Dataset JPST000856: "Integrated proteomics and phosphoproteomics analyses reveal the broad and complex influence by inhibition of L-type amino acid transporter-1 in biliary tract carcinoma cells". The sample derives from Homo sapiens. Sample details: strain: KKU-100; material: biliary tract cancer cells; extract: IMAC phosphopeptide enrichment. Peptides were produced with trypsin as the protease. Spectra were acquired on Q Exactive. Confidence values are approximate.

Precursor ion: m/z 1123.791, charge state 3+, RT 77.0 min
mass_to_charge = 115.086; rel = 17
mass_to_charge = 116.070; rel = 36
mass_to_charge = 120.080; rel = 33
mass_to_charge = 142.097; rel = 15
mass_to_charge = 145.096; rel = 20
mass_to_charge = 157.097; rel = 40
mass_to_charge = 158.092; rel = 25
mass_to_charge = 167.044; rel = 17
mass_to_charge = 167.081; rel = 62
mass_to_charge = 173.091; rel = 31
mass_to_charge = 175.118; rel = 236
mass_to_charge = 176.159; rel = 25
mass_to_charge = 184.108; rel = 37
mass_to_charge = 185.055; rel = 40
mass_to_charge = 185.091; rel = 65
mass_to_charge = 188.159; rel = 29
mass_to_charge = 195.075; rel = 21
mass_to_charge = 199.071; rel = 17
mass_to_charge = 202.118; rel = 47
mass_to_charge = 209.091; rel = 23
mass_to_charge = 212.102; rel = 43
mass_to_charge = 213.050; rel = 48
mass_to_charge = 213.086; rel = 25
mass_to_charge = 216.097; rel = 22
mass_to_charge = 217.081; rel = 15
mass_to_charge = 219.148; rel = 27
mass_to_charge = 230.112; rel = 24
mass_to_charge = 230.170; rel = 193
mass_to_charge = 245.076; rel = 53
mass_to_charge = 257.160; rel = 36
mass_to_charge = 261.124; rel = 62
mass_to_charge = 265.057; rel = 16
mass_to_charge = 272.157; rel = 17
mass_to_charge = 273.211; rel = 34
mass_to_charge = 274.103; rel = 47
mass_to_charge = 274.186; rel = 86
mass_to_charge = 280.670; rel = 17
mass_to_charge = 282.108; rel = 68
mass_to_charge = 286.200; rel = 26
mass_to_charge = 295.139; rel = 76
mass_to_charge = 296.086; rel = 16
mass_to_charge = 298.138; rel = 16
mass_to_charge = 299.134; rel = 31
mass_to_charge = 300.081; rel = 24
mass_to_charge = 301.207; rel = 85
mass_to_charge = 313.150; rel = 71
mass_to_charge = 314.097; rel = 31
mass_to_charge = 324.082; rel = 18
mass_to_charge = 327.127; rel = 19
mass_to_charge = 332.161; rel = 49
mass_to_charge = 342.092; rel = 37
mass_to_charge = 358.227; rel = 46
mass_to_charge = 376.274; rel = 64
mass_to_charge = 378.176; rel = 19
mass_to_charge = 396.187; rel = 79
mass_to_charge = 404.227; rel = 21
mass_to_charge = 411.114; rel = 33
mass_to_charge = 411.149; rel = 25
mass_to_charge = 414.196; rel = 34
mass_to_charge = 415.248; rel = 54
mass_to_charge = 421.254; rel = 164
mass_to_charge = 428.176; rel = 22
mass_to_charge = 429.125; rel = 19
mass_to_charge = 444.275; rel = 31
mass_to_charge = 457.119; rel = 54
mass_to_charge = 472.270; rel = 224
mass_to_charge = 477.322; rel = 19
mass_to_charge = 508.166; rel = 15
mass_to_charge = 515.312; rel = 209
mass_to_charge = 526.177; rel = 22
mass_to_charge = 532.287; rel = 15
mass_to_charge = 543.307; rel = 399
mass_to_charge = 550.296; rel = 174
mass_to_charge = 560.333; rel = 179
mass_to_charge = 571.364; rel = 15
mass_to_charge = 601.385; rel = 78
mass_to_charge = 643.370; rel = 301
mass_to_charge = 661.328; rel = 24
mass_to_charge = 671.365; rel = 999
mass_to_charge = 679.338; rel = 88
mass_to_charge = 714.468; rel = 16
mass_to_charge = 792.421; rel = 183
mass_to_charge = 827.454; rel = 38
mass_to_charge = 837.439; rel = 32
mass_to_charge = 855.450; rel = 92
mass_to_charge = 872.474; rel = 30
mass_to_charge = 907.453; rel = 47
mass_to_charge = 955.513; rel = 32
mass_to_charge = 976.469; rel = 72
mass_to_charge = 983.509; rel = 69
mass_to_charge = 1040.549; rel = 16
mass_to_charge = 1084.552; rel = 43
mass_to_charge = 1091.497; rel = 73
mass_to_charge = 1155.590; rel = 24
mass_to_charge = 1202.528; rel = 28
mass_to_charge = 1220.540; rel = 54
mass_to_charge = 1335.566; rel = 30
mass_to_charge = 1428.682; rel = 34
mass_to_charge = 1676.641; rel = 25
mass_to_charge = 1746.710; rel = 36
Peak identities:
175.12 y1 +R
274.19 y2 +V
421.25 y3 +F
550.30 y4 +E
679.34 y5 +E
792.42 y6 +L
907.45 y7 +D
301.21 b1 +[TMT6plex]-A
358.23 b2 +G
415.25 b3 +G
472.27 b4 +G
543.31 b5 +A
671.37 b6 +Q
855.45 b8 +PS
983.51 b9 +Q
1084.55 b10 +T
1155.59 b11 +A
1428.68 b14 +TGD
158.09 y1-NH3
257.16 y2-NH3
404.23 y3-NH3
532.29 y4-H2O
661.33 y5-H2O
976.47 y8-H3PO4
1091.50 y9-H3PO4
1220.54 y10-H3PO4
1335.57 y11-H3PO4
837.44 b8-H2O
273.21 a1
444.28 a4
515.31 a5
643.37 a6
827.45 a8
955.51 a9
145.10 int TA-CO
157.10 int PS-CO
167.08 int PS-H2O
173.09 int TA
185.09 int PS
202.12 int QT-CO
212.10 int QT-H2O
213.09 int DP
216.10 int SQ
217.08 int DE-CO
230.11 int QT
245.08 int DE
265.06 int PS[Phospho]
274.10 int TGD
295.14 int QPS-H2O
313.15 int QPS
414.20 int PSQT
120.08 imm F
230.17 cleaved tag
Proposed peptides: {"[TMT6plex]-AGGGAQPSQTATGDPS[Phospho]DEDEDS[Phospho]DLEEFVR": "90%", "[TMT6plex]-AGGGAQPSQTAT[Phospho]GDPSDEDEDS[Phospho]DLEEFVR": "5%"}
PTMs: a TMT 6/10/11-plex tag on the N-terminus, phosphorylation on S16 and phosphorylation on S22; Elemental formula: C128[13C]4H204N35[15N]O63P2; Calculated mass: 3368.3446 Da; Bonds covered: 18 of 28; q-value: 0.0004; Organism: Homo sapiens; Observed mass: 3368.351 Da